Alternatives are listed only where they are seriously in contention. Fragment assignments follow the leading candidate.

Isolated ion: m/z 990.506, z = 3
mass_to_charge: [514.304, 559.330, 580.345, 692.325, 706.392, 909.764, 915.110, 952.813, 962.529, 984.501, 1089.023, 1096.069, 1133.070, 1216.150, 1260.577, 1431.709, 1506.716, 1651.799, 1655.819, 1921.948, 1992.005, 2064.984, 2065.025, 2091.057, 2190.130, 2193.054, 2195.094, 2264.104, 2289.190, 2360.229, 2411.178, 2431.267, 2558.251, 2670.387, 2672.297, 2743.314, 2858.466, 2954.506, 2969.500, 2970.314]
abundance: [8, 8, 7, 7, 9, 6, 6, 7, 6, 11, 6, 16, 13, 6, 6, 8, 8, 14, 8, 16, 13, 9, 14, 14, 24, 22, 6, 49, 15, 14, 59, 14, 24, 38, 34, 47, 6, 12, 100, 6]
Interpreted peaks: 2065.025 [y18], 2193.054 [y19 +Q], 2264.104 [y20 +A], 2411.178 [y21 +F], 2558.251 [y22 +F], 2672.297 [y23 +N], 2743.314 [y24 +A], 915.110 [y24(3+)], 952.813 [y25(3+) +L], 559.330 [b5], 706.392 [b6 +F], 984.501 [p-H2O(3+)], 2969.500 [p]
Interpretation: LLANFFAQTEALAFGKTEEEVENELR (prob. 90%)
Elemental formula: C133H205N33O44
Theoretical neutral mass: 2968.4818 Da
Intensity explained: 56%
Bond coverage: 8 of 25
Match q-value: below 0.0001
Taxon: Chryseobacterium nematophagum
Precursor neutral mass: 2968.496 Da

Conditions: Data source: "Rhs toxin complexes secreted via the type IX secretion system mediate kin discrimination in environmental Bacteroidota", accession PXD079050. The sample originates from Chryseobacterium nematophagum. Recorded for this sample: material: culture supernatant (secreted proteins); time: overnight culture; extract: TCA precipitation. The proteins underwent trypsin digestion. Instrument: timsTOF HT.